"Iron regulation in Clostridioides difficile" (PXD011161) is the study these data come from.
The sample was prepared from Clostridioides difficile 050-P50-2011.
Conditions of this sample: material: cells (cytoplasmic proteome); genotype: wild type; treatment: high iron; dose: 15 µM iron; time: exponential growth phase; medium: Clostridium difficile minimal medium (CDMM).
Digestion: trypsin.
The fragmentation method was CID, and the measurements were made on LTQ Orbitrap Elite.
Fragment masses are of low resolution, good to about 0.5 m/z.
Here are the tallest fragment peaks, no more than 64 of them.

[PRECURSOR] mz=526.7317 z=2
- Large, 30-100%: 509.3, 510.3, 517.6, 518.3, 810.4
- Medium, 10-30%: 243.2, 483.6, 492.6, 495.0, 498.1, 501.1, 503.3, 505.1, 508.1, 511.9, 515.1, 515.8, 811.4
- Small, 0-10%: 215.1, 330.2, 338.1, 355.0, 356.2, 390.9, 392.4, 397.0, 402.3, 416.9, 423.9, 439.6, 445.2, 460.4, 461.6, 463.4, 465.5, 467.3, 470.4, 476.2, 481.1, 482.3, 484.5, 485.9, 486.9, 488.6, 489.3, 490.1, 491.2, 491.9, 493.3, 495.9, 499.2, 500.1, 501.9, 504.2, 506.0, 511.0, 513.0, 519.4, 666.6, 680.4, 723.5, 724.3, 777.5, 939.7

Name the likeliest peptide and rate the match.
IESGQM(+15.99)DEK
Match confidence: very strong

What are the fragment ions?
215.1 [a2+]; 243.2 [b2+]; 330.2 [b3+]; 498.1 [b5-NH3+]; 499.2 [b5-NH3+ isotope]; 515.1 [b5+]; 517.6 [p-H2O++]; 777.5 [b7+]; 810.4 [y7+]; 811.4 [y7+ isotope]

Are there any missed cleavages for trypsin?
It has none.